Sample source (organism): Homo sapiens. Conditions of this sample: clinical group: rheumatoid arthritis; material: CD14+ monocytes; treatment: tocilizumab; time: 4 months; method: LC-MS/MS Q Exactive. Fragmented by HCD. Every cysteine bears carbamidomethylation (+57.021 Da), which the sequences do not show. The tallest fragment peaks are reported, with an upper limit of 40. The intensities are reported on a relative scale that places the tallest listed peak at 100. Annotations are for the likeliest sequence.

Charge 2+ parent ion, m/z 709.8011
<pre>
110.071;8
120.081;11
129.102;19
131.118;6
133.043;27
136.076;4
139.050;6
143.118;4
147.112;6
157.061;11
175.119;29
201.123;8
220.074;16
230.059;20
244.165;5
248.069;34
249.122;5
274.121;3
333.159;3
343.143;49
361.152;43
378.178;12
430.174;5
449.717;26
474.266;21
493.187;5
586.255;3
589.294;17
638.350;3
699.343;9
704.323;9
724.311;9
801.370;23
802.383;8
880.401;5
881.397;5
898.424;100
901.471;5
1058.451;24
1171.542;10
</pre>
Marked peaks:
y1 +R: 175.119
y4 +LAD: 474.266
y5 +D: 589.294
y6 +D: 704.323
y7 +P: 801.370
y8 +P: 898.424
y8^2: 449.717
y9 +C: 1058.451
y10 +L: 1171.542
b2 +CS: 248.069
b3 +L: 361.152
y8-NH3: 881.397
b2-H2O: 230.059
b3-H2O: 343.143
a1: 133.043
a2: 220.074
a3: 333.159
internal-SL: 201.123
internal-LC: 274.121
Sequence: CSLCPPDDLADR, secure
Mods: only the fixed ones | Chemical formula: C56H91N17O22S2 | Intensity explained: 76% | Protein match: Polyunsaturated fatty acid lipoxygenase ALOX12 (ALOX12, P18054) | Protein positions: 439-450 | Order not fixed by the main ion series: C1-S2, L9-D11